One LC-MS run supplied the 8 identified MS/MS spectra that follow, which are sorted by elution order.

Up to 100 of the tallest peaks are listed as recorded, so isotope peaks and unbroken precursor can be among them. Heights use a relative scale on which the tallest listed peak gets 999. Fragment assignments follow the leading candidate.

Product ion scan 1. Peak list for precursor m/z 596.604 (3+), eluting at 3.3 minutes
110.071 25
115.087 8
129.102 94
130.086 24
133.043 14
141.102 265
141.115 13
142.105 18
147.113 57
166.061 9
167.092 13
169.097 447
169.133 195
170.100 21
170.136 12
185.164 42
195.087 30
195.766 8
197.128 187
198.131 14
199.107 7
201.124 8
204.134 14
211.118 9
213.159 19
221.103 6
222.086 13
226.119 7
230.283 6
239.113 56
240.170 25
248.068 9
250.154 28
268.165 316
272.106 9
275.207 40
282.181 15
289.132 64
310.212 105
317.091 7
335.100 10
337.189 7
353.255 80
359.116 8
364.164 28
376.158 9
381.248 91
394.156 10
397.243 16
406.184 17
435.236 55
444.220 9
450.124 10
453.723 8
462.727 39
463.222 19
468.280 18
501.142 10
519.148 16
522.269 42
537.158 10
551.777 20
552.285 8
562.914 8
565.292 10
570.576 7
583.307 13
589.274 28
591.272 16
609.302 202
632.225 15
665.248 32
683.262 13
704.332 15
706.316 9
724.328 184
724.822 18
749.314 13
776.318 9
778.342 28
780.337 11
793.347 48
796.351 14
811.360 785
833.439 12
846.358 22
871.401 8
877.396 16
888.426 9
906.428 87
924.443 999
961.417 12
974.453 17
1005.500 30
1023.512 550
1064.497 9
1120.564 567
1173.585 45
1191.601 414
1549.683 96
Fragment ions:
y1 147.113
y2 204.134
y3 364.164
y5 589.274
y7 846.358
y13 1549.683
b2 239.113
y1-H2O 129.102
y1-NH3 130.086
b2-H2O 221.103
a2 211.118
internal TGER 444.220
imm(H) 110.071
imm(C(cam)) 133.043
Candidate: THTGERPYPC[Carbamidomethyl]PQC[Carbamidomethyl]GK (prob. 99%)
Elemental formula: C74H114N24O24S2

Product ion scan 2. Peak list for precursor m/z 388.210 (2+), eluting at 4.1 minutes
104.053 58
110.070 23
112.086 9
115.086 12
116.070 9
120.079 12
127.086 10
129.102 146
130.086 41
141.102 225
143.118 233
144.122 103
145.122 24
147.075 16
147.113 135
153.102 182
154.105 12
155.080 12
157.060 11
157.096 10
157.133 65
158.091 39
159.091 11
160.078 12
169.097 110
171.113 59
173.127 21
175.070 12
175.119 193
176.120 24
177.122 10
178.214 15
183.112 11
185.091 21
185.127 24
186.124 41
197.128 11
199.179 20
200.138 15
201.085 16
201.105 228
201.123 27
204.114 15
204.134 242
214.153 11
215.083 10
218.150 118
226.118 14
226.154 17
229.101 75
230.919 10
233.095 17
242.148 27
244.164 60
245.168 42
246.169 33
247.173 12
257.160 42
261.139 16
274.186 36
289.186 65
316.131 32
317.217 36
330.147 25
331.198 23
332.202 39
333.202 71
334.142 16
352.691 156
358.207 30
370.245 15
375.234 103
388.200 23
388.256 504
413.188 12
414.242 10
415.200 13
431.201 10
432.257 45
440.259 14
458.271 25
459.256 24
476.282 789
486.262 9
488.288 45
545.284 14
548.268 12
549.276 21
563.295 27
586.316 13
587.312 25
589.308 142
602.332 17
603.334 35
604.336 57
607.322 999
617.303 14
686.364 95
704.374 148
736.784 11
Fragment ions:
y1 175.119
y2 274.186
y3 375.234
y4 476.282
y5 607.322
y6 704.374
y6++ 352.691
b2 169.097
y1-NH3 158.091
y2-NH3 257.160
y3-NH3 358.207
y4-H2O 458.271
y4-NH3 459.256
y5-H2O 589.308
y6-H2O 686.364
a2 141.102
internal TV-CO 173.127
internal TV-H2O 183.112
internal PM-CO 201.105
internal TV 201.123
internal MT-H2O 215.083
internal PM 229.101
internal MT 233.095
internal MTT-H2O 316.131
internal PMT 330.147
internal MTT 334.142
imm(M) 104.053
imm(R-NH3) 112.086
y1 isotope 176.120
Candidate: APMTTVR (prob. 99%)
Elemental formula: C32H58N10O10S

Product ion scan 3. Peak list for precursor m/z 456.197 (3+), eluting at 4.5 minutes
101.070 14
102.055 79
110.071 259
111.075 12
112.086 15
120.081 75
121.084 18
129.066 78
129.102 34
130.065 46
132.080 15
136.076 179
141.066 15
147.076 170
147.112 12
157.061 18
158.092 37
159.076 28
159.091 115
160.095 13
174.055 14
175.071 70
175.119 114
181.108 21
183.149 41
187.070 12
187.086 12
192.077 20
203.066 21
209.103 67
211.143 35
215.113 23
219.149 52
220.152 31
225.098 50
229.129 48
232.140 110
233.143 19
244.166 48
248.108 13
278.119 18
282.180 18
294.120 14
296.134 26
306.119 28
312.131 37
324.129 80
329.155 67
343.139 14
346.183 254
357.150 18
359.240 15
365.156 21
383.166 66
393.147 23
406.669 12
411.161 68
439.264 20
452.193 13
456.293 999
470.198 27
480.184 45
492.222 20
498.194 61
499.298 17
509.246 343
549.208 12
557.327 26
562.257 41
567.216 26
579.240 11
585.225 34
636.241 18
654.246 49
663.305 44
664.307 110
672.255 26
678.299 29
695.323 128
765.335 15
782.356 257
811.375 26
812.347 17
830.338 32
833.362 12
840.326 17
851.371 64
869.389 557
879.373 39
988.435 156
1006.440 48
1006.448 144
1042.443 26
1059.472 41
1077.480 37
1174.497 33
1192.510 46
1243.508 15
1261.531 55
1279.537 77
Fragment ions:
y1 175.119
y2 232.140
y3 346.183
y4 509.246
y5 695.323
y6 782.356
y7 869.389
y8 1006.448
y9 1077.480
y10 1192.510
y11 1279.537
b2 175.071
b5 498.194
b6 585.225
b7 672.255
y1-NH3 158.092
y2-NH3 215.113
y3-NH3 329.155
y4-NH3 492.222
y5-NH3 678.299
y6-NH3 765.335
y6-NH3++ 383.166
y7-H2O 851.371
y8-H2O 988.435
y9-H2O 1059.472
y10-H2O 1174.497
y11-H2O 1261.531
b2-H2O 157.061
b5-H2O 480.184
b6-H2O 567.216
b7-H2O 654.246
b8-H2O 840.326
a2 147.076
a5 470.198
internal DA-CO 159.076
internal AH-CO 181.108
internal DA 187.070
internal SD 203.066
internal AH 209.103
internal HS 225.098
internal HSS-H2O 294.120
internal AHS 296.134
internal HSS 312.131
internal DAH 324.129
internal SDAH 411.161
imm(H) 110.071
imm(R-NH3) 112.086
imm(Y) 136.076
imm(W) 159.091
imm(H) isotope 111.075
imm(W) isotope 160.095
y2 isotope 233.143
Candidate: SSDAHSSWYNGR (prob. 99%)
Elemental formula: C57H79N19O21

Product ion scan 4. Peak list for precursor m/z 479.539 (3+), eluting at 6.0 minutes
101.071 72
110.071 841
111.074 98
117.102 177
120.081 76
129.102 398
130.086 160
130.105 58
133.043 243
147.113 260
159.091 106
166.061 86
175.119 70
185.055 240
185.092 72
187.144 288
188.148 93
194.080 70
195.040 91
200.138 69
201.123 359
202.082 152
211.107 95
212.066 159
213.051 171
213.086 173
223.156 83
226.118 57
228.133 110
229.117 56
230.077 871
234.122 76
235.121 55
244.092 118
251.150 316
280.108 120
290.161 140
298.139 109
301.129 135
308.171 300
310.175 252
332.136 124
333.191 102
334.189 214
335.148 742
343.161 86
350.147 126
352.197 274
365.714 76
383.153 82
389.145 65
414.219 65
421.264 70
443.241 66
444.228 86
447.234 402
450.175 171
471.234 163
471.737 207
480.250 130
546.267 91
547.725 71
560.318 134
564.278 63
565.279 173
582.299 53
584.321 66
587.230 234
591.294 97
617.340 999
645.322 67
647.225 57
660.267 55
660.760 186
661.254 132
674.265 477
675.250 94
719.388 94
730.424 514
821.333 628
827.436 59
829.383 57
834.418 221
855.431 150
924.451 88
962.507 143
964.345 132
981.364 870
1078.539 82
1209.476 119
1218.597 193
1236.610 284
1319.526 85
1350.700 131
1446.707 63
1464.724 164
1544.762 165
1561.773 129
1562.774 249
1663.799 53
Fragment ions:
y1 175.119
y2 335.148
y3 450.175
y4 587.230
y5 674.265
y6 821.333
y7 981.364
y8++ 547.725
y9 1209.476
b2 228.133
b3 343.161
y7-NH3 964.345
y10-H2O 1319.526
y10-H2O++ 660.267
y10-NH3++ 660.760
b2-NH3 211.107
a2 200.138
internal DIC[Carbamidomethyl] 389.145
imm(Q) 101.071
imm(H) 110.071
imm(F) 120.081
imm(C(cam)) 133.043
imm(H) isotope 111.074
Candidate: VQDIC[Carbamidomethyl]FSHDC[Carbamidomethyl]R (prob. 99%)
Elemental formula: C58H89N19O20S2

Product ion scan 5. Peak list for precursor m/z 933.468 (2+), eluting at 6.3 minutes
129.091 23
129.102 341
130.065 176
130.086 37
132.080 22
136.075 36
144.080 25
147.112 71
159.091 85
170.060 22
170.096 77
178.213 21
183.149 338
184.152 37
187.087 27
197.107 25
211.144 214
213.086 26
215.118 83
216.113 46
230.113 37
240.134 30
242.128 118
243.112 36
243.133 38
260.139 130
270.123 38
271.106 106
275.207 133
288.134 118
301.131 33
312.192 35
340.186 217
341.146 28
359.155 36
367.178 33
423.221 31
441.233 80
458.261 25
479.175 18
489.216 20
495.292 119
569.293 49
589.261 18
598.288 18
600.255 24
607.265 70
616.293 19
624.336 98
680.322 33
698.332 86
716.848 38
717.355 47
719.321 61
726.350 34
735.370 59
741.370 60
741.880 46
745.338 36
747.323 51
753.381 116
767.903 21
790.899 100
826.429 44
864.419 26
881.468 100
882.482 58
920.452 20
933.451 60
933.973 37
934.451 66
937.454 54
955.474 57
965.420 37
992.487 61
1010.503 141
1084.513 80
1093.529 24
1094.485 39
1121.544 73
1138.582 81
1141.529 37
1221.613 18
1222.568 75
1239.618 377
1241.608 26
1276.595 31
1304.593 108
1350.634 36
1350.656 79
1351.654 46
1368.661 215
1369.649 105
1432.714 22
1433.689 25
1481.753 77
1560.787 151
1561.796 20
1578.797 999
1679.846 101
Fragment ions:
y1 147.112
y2 275.207
y4 495.292
y5 624.336
y6 753.381
y7 881.468
y7++ 441.233
y8 1010.503
y9 1138.582
y10 1239.618
y11 1368.661
y12 1481.753
y12++ 741.370
y13 1578.797
y14 1679.846
b2 288.134
y1-H2O 129.102
y1-NH3 130.086
y6-H2O 735.370
y8-H2O 992.487
y9-NH3 1121.544
y10-H2O 1221.613
y11-H2O 1350.656
y13-H2O 1560.787
b2-H2O 270.123
b3-H2O 367.178
a2 260.139
internal PL-CO 183.149
internal PL 211.144
internal TQ 230.113
internal LE 243.133
internal TPL 312.192
internal PLE 340.186
internal ETQ-H2O 341.146
internal ETQ 359.155
internal EEGY 479.175
internal PLETQ 569.293
internal PLETQE 698.332
imm(Y) 136.075
imm(W) 159.091
internal PL-CO isotope 184.152
y11-H2O isotope 1351.654
y13-H2O isotope 1561.796
Candidate: WTPLETQEKEEGYKK (prob. 99%)
Elemental formula: C84H128N20O28

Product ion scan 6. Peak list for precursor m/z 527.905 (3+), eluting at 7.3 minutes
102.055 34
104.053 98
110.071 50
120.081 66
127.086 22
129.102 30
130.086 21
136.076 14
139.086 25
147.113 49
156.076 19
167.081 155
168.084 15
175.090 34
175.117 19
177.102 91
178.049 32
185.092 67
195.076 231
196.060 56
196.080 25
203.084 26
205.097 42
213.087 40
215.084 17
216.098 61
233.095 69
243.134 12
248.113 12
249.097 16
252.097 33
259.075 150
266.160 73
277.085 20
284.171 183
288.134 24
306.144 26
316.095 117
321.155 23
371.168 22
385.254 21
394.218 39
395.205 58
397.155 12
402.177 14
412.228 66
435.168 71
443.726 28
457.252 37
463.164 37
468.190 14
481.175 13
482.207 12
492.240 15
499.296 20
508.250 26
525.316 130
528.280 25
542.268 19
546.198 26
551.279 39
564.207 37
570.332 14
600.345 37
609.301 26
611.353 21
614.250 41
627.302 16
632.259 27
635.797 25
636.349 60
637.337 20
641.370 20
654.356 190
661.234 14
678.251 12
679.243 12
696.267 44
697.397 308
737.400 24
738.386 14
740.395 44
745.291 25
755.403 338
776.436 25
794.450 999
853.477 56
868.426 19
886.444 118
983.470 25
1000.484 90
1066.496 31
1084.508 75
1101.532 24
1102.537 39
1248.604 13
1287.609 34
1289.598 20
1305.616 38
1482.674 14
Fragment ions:
y1 147.113
y2 284.171
y3 412.228
y4 525.316
y5 654.356
y6 755.403
y7 886.444
y7++ 443.726
y8 1000.484
y9 1101.532
y10 1248.604
y11 1305.616
b2 277.085
b4 481.175
b6 696.267
y1-H2O 129.102
y1-NH3 130.086
y2-H2O 266.160
y3-H2O 394.218
y3-NH3 395.205
y5-H2O 636.349
y6-H2O 737.400
y7-H2O 868.426
y9-NH3 1084.508
y9-H2O++ 542.268
y11-H2O 1287.609
b2-CH4SO 213.087
b2-H2O 259.075
b3-H2O 316.095
b4-H2O 463.164
b5-H2O 564.207
b6-H2O 678.251
b6-NH3 679.243
a1 102.055
internal GF-CO 177.102
internal GF 205.097
internal MT-H2O 215.084
internal TN 216.098
internal MT 233.095
internal EI 243.134
internal GFT-H2O 288.134
internal GFT 306.144
internal EIQH 508.250
imm(M) 104.053
imm(H) 110.071
imm(F) 120.081
Candidate: EM[Oxidation]GFTNMTEIQHK (prob. 99%)
Elemental formula: C66H104N18O23S2

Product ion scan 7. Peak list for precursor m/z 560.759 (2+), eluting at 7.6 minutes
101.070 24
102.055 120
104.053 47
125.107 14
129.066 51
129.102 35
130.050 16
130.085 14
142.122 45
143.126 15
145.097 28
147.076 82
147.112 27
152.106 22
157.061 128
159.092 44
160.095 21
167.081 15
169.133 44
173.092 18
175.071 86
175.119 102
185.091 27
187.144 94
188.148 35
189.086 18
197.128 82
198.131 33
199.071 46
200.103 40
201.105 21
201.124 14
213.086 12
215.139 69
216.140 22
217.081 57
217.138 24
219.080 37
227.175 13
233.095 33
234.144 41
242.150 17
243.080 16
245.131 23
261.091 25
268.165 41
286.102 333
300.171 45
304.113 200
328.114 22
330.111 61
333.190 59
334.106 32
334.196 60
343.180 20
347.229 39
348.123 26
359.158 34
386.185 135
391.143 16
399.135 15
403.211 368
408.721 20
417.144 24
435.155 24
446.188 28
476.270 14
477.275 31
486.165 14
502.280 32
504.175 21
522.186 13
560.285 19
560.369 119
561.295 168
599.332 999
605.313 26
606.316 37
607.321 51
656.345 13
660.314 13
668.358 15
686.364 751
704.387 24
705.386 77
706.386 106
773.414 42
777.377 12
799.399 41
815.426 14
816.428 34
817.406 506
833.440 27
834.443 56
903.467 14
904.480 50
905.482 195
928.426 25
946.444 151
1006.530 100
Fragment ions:
y1 175.119
y3 403.211
y4 502.280
y5 599.332
y5++ 300.171
y6 686.364
y7 817.406
y8 946.444
b2 175.071
b3 304.113
b4 435.155
b5 522.186
y3-NH3 386.185
y6-H2O 668.358
y7-H2O 799.399
b2-H2O 157.061
b3-H2O 286.102
b4-H2O 417.144
b5-H2O 504.175
a2 147.076
internal SP-H2O 167.081
internal PV-CO 169.133
internal SP 185.091
internal SE-CO 189.086
internal PV 197.128
internal SE-H2O 199.071
internal SE 217.081
internal MS 219.080
internal EM-CO 233.095
internal EM-H2O 243.080
internal EM 261.091
internal SEM-H2O 330.111
internal SEM 348.123
imm(E) 102.055
imm(M) 104.053
Candidate: SSEMSPVPMR (prob. 99%)
Elemental formula: C45H77N13O16S2

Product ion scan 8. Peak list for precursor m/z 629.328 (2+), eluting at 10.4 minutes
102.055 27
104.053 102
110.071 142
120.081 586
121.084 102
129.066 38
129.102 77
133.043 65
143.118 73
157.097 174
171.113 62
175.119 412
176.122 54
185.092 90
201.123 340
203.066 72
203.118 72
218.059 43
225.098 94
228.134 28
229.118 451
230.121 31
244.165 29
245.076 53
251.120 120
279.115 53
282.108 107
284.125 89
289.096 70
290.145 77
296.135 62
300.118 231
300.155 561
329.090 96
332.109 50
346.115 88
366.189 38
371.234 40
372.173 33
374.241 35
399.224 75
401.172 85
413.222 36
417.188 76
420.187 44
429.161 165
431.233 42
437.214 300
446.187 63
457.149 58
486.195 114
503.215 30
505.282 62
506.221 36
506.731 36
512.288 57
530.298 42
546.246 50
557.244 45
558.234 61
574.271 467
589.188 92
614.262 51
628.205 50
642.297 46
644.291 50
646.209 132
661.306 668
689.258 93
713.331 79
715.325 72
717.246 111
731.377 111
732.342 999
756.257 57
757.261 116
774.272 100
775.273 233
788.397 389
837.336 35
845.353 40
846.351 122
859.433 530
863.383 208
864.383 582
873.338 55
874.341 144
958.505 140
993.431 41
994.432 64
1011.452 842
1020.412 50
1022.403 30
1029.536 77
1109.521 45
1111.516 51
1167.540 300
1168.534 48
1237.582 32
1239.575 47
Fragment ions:
y3 374.241
y4 505.282
y6 731.377
y6++ 366.189
y7 788.397
y8 859.433
y9 958.505
y10 1029.536
b2 229.118
b3 300.155
b4 399.224
y1-H2O 129.102
a2 201.123
internal VAG 228.134
internal GPE 284.125
imm(E) 102.055
imm(M) 104.053
b2 isotope 230.121
Candidate: DLAVAGPEMQVK (prob. 99%)
Elemental formula: C54H92N14O18S

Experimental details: The sample was digested using trypsin. Measured on Orbitrap Fusion Lumos.